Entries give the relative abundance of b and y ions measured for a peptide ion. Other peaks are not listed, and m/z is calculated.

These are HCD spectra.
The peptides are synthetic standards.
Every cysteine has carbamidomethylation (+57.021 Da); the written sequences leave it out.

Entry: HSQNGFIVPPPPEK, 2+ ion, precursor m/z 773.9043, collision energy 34
147.113 155 y1
225.098 276 b2
276.155 35 y2
353.157 31 b3
373.208 188 y3
392.690 99 b7^2
442.225 84 b8^2
467.200 40 b4
470.261 639 y4
490.751 25 b9^2
524.221 47 b5
567.314 361 y5
664.366 999 y6
671.290 195 b6
763.435 42 y7
784.374 290 b7
883.442 460 b8
980.495 64 b9
1077.548 38 b10
1080.609 40 y10
1194.652 29 y11
1409.742 60 y13

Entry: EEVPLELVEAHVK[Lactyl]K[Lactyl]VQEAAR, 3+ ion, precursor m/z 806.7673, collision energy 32
175.119 125 y1
246.156 45 y2
259.092 999 b2
317.193 44 y3
358.161 95 b3
437.243 5 y7^2
446.236 38 y4
455.214 10 b4
537.301 8 y8^2
574.294 101 y5
586.835 10 y9^2
655.365 53 y10^2
673.354 133 b12^2
673.363 133 y6
690.883 4 y11^2
755.405 52 y12^2
804.939 213 y13^2
861.481 289 y14^2
873.470 104 b14^2
873.479 104 y7
926.002 370 y15^2
982.544 173 y16^2
1031.071 724 y17^2
1073.595 259 y8
1080.605 101 y18^2
1172.663 104 y9
1309.722 127 y10
1345.700 16 b12
1380.759 12 y11
1509.802 75 y12
1721.954 3 y14
1745.932 4 b14

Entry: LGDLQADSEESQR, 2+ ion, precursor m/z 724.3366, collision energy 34
171.113 69 b2
175.119 271 y1
286.140 812 b3
390.210 134 y3
399.224 72 b4
519.252 118 y4
527.282 30 b5
598.320 23 b6
648.295 87 y5
667.795 144 y12^2
735.327 417 y6
850.354 479 y7
921.391 999 y8
1049.449 486 y9
1162.533 74 y10
1277.560 42 y11
1334.582 103 y12

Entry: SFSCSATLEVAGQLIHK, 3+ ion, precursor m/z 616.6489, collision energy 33
147.113 186 y1
235.108 591 b2
284.172 648 y2
322.140 98 b3
348.214 46 y6^2
383.732 95 y7^2
397.256 203 y3
433.266 44 y8^2
497.788 25 y9^2
510.340 167 y4
554.330 32 y10^2
604.854 33 y11^2
638.398 69 y5
640.372 32 y12^2
683.888 71 y13^2
695.420 829 y6
741.287 37 b7
763.903 68 y14^2
766.457 999 y7
807.419 84 y15^2
854.371 29 b8
865.525 658 y8
983.414 40 b9
994.568 714 y9
1107.652 362 y10
1208.700 287 y11
1279.737 130 y12
1366.769 151 y13

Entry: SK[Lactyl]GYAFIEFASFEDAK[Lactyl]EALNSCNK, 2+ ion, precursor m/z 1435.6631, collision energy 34
147.113 59 y1
261.156 267 y2
288.155 765 b2
345.177 999 b3
579.277 287 b5
726.346 111 b6
839.430 121 b7

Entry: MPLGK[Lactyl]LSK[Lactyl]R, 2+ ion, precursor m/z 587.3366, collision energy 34
175.119 113 y1
229.101 94 b2
342.185 193 b3
375.235 27 y2
388.237 14 y5^2
399.206 27 b4
416.748 5 y6^2
462.267 177 y3
473.290 29 y7^2
521.816 522 y8^2
575.351 271 y4
599.322 22 b5
712.406 10 b6
775.467 125 y5
832.489 999 y6
945.573 582 y7
1042.625 357 y8